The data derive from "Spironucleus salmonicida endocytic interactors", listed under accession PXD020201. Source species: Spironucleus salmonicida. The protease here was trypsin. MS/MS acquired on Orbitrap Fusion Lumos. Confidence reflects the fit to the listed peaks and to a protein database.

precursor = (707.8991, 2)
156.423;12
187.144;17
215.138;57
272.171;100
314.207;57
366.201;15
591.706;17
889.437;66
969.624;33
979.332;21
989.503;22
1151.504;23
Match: TLVLVSTVTNDPR, probability 0.90
Calculated mass: 1413.7827 Da; Precursor mass error: +0.6 ppm; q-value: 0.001; Measured neutral mass: 1413.784 Da; Order not shown by the fragments: T1-L2, L4-V5, S6-D11, P12-R13
Peaks accounted for: 272.171 [y2], 889.437 [y8], 215.138 [b2], 314.207 [b3], 187.144 [a2]